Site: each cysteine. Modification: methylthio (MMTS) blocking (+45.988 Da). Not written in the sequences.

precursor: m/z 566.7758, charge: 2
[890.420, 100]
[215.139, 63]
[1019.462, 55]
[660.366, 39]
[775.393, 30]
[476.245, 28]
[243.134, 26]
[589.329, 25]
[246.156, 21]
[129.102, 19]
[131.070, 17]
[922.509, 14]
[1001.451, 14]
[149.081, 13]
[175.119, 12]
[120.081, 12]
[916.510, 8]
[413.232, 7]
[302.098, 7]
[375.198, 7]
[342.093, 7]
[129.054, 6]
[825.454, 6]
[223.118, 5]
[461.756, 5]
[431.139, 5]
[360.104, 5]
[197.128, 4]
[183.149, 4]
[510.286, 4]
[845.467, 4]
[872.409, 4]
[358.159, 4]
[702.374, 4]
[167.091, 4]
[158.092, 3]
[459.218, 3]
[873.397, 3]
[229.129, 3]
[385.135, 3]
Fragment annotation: y1 175.119, y2 246.156, y3 375.198, y4 476.245, y5 589.329, y6 660.366, y7 775.393, y8 890.420, y9 1019.462, b2 243.134, b3 358.159, y1-NH3 158.092, y2-NH3 229.129, y4-NH3 459.218, y8-H2O 872.409, y8-NH3 873.397, y9-H2O 1001.451, a2 215.139, int(DDA) 302.098, int(EDD-H2O) 342.093, int(EDD) 360.104, int(EDDA) 431.139
Peptide matches:
* IEDDALTEAR 99%
Modified residues: none; Molecular formula: C46H77N13O20; Calculated mass: 1131.5408 Da; Mass error: -3.3 ppm; Intensity explained: 77%; Bond coverage: 9 of 9; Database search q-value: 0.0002; Precursor neutral mass: 1131.537 Da; Peptide ends: one end was not made by the enzyme

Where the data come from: Sample from Marchantia polymorpha. Proteolysis was carried out with trypsin. Measured on Orbitrap Exploris 480 (HCD).